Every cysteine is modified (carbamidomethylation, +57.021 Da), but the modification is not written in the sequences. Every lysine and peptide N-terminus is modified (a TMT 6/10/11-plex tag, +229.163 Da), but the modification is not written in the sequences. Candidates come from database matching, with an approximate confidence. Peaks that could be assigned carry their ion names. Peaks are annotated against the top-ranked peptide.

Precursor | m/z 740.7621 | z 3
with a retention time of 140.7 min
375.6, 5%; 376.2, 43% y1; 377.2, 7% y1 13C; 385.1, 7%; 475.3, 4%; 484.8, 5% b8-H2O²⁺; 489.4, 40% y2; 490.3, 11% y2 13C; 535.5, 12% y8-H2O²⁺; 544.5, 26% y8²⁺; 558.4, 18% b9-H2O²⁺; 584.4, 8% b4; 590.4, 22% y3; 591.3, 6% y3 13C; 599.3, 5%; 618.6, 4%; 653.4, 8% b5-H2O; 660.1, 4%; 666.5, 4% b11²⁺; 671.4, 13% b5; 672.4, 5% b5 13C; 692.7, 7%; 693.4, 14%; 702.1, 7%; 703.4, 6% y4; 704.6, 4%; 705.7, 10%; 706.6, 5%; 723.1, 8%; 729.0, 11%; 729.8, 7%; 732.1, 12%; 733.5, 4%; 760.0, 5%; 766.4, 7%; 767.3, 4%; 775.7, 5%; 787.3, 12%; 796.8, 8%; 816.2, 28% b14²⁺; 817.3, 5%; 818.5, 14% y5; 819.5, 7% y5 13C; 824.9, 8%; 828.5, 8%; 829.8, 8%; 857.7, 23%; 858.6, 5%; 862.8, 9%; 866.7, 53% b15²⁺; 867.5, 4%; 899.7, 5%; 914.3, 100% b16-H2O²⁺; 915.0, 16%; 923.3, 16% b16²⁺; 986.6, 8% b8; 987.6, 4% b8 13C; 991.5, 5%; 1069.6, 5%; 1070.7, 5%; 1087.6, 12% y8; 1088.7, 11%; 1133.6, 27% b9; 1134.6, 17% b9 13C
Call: AIGLSPMSFPTADLTLK
Posterior probability: 0.99
PTMs: only the fixed ones | Formula: C96[13C]8H172N20[15N]2O28S | Theoretical neutral mass: 2219.2641 Da | Precursor error: +0.2 ppm | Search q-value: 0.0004 | From protein: Protein PRRC2B (PRRC2B, Q5JSZ5) | Protein's organism: Homo sapiens | Order taken from the database: A1-L4, P6-S8, P10-T11

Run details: Biological source: Homo sapiens. Experimental condition: fraction: 5. Digested with trypsin. Setup: Orbitrap Fusion Lumos, CID. Fragment masses are of low resolution, good to about 0.5 m/z.